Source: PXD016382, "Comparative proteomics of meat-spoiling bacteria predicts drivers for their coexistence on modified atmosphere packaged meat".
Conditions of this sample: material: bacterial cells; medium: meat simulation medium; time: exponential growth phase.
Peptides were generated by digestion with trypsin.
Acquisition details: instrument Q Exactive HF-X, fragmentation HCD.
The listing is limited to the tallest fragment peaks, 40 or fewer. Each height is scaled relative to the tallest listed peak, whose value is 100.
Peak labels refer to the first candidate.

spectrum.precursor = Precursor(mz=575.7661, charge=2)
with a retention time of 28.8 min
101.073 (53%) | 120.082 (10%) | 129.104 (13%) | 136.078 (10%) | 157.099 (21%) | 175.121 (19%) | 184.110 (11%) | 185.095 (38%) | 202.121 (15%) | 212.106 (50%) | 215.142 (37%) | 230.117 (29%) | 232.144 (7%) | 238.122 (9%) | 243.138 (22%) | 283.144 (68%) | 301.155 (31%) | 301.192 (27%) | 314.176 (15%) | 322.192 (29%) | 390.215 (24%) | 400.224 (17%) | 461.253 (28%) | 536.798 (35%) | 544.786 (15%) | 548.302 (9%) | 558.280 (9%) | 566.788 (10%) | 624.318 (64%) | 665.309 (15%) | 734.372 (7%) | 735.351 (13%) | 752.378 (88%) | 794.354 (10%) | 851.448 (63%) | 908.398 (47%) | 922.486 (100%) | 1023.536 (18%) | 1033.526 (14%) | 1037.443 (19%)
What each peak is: y1 +R = 175.12, y2 +F = 322.19, y5 +NND = 665.31, y6 +E = 794.35, y7 +N = 908.40, y8 +E = 1037.44, b2 +IE = 243.14, a2 = 215.14, imm(F) = 120.08
Suggested sequence: IENENNDFR - 99%
Molecular formula: C47H71N15O19; Theoretical neutral mass: 1149.5051 Da; Mass error: +10.9 ppm; Explained intensity: 19%; Protein's organism: Leuconostoc gasicomitatum; Residues the ladder does not order: N5-D7